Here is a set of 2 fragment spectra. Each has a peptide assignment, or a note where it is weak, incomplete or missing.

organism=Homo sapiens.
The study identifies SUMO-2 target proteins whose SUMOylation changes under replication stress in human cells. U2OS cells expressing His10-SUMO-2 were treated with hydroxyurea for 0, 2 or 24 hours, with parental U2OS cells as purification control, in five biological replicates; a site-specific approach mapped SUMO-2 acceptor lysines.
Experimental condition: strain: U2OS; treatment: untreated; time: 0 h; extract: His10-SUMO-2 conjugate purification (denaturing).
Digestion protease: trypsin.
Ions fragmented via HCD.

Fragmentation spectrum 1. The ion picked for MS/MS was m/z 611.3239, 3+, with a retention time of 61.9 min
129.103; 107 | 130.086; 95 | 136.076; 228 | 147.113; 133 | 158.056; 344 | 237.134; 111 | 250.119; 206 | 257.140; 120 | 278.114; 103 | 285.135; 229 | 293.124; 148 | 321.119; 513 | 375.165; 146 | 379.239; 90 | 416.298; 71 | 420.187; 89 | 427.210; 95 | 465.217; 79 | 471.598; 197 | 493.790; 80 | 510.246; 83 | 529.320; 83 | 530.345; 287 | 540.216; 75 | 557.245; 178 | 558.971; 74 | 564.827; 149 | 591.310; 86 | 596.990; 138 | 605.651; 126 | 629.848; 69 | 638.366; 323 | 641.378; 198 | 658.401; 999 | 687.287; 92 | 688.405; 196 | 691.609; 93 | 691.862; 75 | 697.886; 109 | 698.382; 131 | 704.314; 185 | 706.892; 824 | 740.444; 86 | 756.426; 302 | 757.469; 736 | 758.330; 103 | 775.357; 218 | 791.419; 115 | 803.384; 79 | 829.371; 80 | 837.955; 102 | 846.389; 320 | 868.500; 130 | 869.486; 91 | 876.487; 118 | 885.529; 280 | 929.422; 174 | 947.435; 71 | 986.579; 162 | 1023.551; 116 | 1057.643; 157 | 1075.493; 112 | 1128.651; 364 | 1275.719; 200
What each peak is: y5 at 658.40; y12 2+ at 706.89; y6 at 757.47; b2 at 321.12; y10 at 1128.65; b1 at 158.06; y11 2+ at 638.37; b7 at 846.39; y13 2+ at 756.43; y4 at 530.35; y7 at 885.53; int(HF) at 285.14; imm Y at 136.08; b6 at 775.36; y11 at 1275.72; y5-NH3 at 641.38; y12 3+ at 471.60; b5 at 704.31; b4 at 557.25; b8-H2O at 929.42; y8 at 986.58; y10 2+ at 564.83; a2 at 293.12; y1 at 147.11; y12-NH3 2+ at 698.38; y7-NH3 at 868.50; prec-NH3 3+ at 605.65; int(HF-CO) at 257.14; b9 at 1075.49; int(VH) at 237.13; y12-H2O 2+ at 697.89; y1-H2O at 129.10; b6-NH3 at 758.33; y14 2+ at 837.96; y1-NH3 at 130.09; int(HFAA) at 427.21; b5-NH3 at 687.29; y6 2+ at 379.24; b3 at 420.19; y6-NH3 at 740.44; b7-NH3 at 829.37; y8 2+ at 493.79; b8-H2O 2+ at 465.22; b4-NH3 at 540.22; y14 3+ at 558.97; y3 at 416.30; b8 at 947.44; y11-NH3 2+ at 629.85
Top candidate: [Carbamyl]-NYVHFAATQVQNRIK
Conf.: 99%
Runners-up: none
Modified residues: carbamylation on the N-terminus | Bond coverage: 13 of 14 | Protein match: E3 ubiquitin-protein ligase TRIM33 (TRIM33, Q9UPN9) | Taxon: Homo sapiens

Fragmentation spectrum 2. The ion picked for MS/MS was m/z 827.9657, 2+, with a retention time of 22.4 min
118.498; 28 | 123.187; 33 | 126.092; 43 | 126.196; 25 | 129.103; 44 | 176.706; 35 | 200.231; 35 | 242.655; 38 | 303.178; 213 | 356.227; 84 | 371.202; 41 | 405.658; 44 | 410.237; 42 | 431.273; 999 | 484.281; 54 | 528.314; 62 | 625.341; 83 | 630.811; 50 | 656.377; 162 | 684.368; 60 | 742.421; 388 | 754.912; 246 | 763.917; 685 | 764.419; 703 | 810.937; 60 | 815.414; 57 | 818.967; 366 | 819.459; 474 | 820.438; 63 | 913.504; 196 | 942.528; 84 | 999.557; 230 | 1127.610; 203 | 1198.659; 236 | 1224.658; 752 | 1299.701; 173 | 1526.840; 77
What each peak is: y3 at 431.27; b12 at 1224.66; prec-NH3 2+ at 819.46; y6 at 742.42; prec-H2O 2+ at 818.97; b14 2+ at 754.91; y11 at 1198.66; y9 at 999.56; y10 at 1127.61; b9 at 913.50; y12 at 1299.70; b6 at 656.38; b3 at 356.23; y8 at 942.53; b5 at 528.31; y1-H2O at 129.10
Top candidate: [Acetyl]-KGKTAQGLSPVDQRK
Conf.: 70%
Runners-up: KGK[Acetyl]TAQGLSPVDQRK 30%
Positional isomers that this scan does not fully resolve.
Protein match: E3 ubiquitin-protein ligase TRIM33 (TRIM33, Q9UPN9) | Taxon: Homo sapiens